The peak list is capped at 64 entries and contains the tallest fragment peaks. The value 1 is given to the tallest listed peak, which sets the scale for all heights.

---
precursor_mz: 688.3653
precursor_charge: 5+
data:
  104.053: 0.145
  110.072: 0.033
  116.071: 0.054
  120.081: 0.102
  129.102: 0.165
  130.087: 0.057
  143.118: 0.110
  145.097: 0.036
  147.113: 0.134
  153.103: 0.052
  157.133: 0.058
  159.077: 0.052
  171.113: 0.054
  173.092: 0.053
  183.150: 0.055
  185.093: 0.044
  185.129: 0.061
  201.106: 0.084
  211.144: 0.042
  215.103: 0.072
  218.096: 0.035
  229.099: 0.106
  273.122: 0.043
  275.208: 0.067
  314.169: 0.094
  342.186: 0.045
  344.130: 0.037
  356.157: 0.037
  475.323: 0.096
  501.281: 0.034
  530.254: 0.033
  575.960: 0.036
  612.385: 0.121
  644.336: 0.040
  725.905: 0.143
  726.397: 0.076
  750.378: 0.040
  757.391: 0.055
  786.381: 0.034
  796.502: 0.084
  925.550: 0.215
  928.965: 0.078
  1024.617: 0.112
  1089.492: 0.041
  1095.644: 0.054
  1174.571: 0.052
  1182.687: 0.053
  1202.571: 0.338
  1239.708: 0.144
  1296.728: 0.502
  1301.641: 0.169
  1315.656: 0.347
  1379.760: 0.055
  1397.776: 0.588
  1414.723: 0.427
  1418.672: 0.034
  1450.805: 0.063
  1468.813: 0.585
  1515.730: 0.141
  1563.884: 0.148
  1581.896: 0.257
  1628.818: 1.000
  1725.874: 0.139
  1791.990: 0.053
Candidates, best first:
#1 LPSDVEEREFIVVDPMLATGGSAVEAIHSLKK - 0.99
Modifications: none
Molecular formula: C152H249N39O49S
Share of listed intensity explained: 90%
Bond coverage: 20 of 31
Ions assigned:
- Imm-M, 104.05
- Imm-H, 110.07
- Imm-F, 120.08
- y1-H2O, 129.10
- y1-NH3, 130.09
- AV-CO internal, 143.12
- AT-CO internal, 145.10
- y1, 147.11
- LA-CO internal, 157.13
- TG internal, 159.08
- AV internal, 171.11
- AT internal, 173.09
- a2, 183.15
- PS internal, 185.09
- LA internal, 185.13
- PM-CO internal, 201.11
- b2, 211.14
- DV internal, 215.10
- PM internal, 229.10
- GGSA internal, 273.12
- y2, 275.21
- VVD internal, 314.17
- PML internal, 342.19
- DPM internal, 344.13
- y4, 475.32
- y5, 612.39
- y15-H2O^2, 725.91
- y15-NH3^2, 726.40
- y7, 796.50
- y8, 925.55
- b16^2, 928.97
- y9, 1024.62
- y10, 1095.64
- a10, 1174.57
- y11, 1182.69
- b10, 1202.57
- y12, 1239.71
- y13, 1296.73
- b11, 1315.66
- y14-H2O, 1379.76
- y14, 1397.78
- b12, 1414.72
- y15-H2O, 1450.81
- y15, 1468.81
- y16-H2O, 1563.88
- y16, 1581.90
- b14, 1628.82
- b15, 1725.87
- y18-H2O, 1791.99

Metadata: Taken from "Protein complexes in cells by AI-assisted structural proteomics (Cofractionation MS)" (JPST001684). The sample was prepared from Bacillus subtilis subsp. subtilis str. 168. Sample conditions: strain: 168. Digestion protease: trypsin. Run on Q Exactive.